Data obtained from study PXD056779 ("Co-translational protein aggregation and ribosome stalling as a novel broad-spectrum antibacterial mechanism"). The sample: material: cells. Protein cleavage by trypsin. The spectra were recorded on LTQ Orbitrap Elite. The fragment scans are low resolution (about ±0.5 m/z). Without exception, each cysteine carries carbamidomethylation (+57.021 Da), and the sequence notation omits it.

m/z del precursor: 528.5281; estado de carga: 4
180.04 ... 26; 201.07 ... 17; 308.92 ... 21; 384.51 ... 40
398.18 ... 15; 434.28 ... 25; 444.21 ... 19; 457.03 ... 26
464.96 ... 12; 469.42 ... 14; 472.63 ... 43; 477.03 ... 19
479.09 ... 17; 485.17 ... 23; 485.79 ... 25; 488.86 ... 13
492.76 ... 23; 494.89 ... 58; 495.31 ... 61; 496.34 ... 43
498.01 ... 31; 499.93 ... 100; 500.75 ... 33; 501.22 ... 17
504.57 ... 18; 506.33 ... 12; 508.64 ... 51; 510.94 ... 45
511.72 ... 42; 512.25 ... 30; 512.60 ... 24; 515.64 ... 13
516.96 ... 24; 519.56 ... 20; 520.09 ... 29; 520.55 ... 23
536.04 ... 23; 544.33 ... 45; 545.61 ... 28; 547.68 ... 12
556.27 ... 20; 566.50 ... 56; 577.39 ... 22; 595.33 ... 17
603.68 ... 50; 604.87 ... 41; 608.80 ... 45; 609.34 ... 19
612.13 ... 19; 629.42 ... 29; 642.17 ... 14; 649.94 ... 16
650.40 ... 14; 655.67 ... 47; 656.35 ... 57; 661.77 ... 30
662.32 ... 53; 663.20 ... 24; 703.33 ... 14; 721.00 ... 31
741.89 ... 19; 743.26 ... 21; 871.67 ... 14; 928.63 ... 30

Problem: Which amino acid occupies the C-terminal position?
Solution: The residue is lysine (K).

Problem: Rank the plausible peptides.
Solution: DGNKVDLYGKAVGLHYFSK (very high, 99%)

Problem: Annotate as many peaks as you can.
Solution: 398.18 b4-NH3 or y6(2+) | 495.31 y13(3+) | 544.33 y4 | 566.50 y15(3+) or y10-H2O(2+) | 603.68 y11(2+) | 609.34 y16(3+) | 629.42 b6 | 741.89 y13(2+)

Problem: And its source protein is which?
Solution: Outer membrane porin F (ompF, P02931), residues 29 to 47.

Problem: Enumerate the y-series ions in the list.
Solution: y4, y11, y13 and y16.

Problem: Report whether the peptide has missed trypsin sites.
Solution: 2: after K4 and K10.

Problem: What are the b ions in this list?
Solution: b6.